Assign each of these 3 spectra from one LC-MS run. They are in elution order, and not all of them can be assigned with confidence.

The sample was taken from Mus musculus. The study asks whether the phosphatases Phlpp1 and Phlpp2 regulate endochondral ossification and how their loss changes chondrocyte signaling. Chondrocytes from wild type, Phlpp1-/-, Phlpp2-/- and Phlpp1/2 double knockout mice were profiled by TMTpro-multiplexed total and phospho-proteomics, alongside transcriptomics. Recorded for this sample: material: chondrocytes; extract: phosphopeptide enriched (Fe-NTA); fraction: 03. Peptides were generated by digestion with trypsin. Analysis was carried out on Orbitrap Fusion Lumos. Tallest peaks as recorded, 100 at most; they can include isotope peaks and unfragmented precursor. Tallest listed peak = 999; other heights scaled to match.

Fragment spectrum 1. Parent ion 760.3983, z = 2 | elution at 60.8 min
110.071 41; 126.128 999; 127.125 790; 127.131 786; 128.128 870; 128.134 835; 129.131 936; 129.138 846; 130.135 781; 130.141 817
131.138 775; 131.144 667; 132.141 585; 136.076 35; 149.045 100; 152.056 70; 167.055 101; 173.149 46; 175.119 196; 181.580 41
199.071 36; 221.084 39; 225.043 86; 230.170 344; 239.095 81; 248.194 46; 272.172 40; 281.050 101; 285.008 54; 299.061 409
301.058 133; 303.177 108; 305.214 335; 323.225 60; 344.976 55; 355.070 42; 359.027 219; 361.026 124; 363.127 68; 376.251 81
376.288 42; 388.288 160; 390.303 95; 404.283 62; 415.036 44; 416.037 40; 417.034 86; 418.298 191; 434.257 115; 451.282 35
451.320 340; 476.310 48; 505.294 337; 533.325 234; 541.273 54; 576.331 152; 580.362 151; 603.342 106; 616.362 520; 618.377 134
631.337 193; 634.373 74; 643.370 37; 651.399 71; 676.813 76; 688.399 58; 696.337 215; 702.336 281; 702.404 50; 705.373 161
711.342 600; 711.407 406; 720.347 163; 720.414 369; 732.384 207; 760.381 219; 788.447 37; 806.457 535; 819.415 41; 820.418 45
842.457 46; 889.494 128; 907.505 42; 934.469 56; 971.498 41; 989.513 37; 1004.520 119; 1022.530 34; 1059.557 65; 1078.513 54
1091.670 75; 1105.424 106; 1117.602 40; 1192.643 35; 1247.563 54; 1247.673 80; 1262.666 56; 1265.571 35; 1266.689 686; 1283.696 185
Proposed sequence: [TMTpro]-LDT[Phospho]PEEK[TMTpro] [75%]
Observed mass: 1518.782 Da
Peak identities: 126.128 -> reporter, 129.131 -> reporter, 128.128 -> reporter, 129.138 -> reporter, 128.134 -> reporter, 130.141 -> reporter, 127.125 -> reporter, 127.131 -> reporter, 130.135 -> reporter, 131.138 -> reporter, 131.144 -> reporter, 132.141 -> reporter, 806.457 -> y4, 616.362 -> b3-H3PO4, 711.407 -> parent-H3PO4++, 451.320 -> y1, 305.214 -> whole tag, 533.325 -> b2, 418.298 -> b1, 580.362 -> y2, 889.494 -> y5-H3PO4, 1004.520 -> y6-H3PO4, 390.303 -> a1, 842.457 -> b5-H3PO4, 971.498 -> b6-H3PO4, 788.447 -> y4-H2O

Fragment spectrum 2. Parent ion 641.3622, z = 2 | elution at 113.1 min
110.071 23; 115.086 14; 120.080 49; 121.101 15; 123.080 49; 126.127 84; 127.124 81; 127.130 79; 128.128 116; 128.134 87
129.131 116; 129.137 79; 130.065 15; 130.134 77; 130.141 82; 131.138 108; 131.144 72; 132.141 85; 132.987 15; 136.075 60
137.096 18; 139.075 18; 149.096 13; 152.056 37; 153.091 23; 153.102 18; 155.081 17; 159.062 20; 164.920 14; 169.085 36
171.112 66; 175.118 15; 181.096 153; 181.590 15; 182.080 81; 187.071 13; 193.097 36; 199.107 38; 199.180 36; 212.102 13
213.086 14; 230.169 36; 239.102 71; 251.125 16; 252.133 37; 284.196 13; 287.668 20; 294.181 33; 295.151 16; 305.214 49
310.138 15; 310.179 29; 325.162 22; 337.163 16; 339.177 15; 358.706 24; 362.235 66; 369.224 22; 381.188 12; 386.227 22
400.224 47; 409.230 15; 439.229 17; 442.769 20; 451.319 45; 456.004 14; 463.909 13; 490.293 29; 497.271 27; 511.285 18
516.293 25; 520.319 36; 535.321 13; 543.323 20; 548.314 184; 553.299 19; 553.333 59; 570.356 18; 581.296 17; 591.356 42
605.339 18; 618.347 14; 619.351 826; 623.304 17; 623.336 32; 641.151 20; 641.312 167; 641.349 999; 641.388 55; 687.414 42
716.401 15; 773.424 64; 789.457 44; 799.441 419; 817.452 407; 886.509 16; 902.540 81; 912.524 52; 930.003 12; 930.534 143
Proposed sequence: unidentified
Observed mass: 1280.710 Da

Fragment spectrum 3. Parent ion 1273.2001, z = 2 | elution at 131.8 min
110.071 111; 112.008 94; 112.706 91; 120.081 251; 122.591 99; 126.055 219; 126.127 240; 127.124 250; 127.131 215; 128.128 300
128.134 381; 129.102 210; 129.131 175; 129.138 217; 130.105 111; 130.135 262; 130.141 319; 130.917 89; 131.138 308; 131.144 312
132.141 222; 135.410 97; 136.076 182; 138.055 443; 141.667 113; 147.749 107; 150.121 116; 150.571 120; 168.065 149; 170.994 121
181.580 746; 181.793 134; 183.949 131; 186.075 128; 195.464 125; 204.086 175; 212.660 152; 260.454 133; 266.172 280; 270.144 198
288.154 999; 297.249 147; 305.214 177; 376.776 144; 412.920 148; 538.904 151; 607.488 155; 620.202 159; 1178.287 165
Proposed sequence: [Acetyl]-VQTQIQK[TMTpro]EPM[Oxidation]ISPDHK[TMTpro] [30%]
Observed mass: 2544.386 Da
Peak identities: 128.134 -> reporter, 130.141 -> reporter, 131.144 -> reporter, 131.138 -> reporter, 128.128 -> reporter, 130.135 -> reporter, 127.124 -> reporter, 126.127 -> reporter, 132.141 -> reporter, 129.138 -> reporter, 127.131 -> reporter, 270.144 -> b2, 305.214 -> whole tag, 129.131 -> reporter, 110.071 -> immonium H